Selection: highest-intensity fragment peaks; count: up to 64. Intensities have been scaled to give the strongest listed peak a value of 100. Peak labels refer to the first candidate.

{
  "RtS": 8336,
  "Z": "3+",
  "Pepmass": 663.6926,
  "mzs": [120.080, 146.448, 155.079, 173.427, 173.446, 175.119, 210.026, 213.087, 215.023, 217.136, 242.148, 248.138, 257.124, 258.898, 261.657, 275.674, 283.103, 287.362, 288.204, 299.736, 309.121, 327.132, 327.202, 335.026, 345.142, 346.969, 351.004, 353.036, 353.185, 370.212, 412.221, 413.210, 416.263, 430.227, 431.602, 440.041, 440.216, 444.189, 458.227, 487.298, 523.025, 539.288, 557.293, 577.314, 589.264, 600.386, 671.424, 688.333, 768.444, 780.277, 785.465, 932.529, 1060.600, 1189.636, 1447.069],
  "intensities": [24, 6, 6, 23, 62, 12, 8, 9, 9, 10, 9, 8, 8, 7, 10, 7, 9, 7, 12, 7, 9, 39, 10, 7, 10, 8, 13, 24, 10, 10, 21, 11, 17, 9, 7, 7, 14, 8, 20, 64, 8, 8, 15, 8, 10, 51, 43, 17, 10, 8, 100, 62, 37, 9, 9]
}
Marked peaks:
175.119 → y1 +R
288.204 → y2 +L
416.263 → y3 +Q
487.298 → y4 +A
600.386 → y5 +L
671.424 → y6 +A
785.465 → y7 +N
932.529 → y8 +F
1060.600 → y9 +Q
345.142 → b3 +ETN
458.227 → b4 +L
557.293 → b5 +V
688.333 → b6 +M
768.444 → y7-NH3
213.087 → b2-H2O
327.132 → b3-H2O
440.216 → b4-H2O
539.288 → b5-H2O
257.124 → internal QQ
327.202 → internal NLV
370.212 → internal LQQ
120.080 → imm(F)
Likeliest peptide: ETNLVMLQQFNALAQLR (0.99)
Modifications: none
Precursor mass error: +2.3 ppm
Cleavages seen: 13 of 16
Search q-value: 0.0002
Protein match: Leucine-rich repeat-containing protein 49 (Lrrc49, Q91YK0)
Protein positions: 475-491
Protein's organism: Mus musculus
Neutral mass: 1988.056 Da

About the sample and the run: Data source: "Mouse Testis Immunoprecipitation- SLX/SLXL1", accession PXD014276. Sample source (organism): Mus musculus. Sample conditions: material: testis lysate; treatment: SLX/SLXL1 antibody immunoprecipitation. Proteins were digested with trypsin. The method of fragmentation was HCD.